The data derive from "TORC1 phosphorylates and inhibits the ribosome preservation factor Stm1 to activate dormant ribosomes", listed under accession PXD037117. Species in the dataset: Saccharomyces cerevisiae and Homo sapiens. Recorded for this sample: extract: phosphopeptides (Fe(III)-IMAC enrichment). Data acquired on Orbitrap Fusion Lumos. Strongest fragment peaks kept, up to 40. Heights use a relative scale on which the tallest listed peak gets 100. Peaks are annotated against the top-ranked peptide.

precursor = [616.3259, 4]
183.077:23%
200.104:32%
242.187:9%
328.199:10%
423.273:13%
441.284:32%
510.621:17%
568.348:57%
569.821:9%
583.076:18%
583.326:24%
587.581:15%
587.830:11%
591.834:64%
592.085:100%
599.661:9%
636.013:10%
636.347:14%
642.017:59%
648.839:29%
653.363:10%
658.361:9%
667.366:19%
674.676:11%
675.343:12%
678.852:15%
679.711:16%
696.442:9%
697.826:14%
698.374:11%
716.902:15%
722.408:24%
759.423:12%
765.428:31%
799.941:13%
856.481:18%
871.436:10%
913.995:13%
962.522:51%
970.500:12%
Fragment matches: 568.348: y6 | 696.442: y7 | 667.366: y12++ | 716.902: y13++ | 765.428: y14++ | 510.621: y14+++ | 674.676: y18+++ | 200.104: b2 | 328.199: b3 | 441.284: b4 | 653.363: b6 | 658.361: y12-H2O++ | 799.941: y15-H3PO4++ | 856.481: y16-H3PO4++ | 913.995: y17-H3PO4++ | 183.077: b2-NH3 | 423.273: b4-H2O | 591.834: parent-H3PO4++++ | 242.187: int. KL | 592.085: parent-H3PO4++++ 13C
Proposed peptide: AQKLPDLS[+79.9663]PVENKEHKPGPIGK (prob. 99%)
Elemental formula: C106H177N30O35P
Precursor error: +0.6 ppm
Neutral mass: 2461.274 Da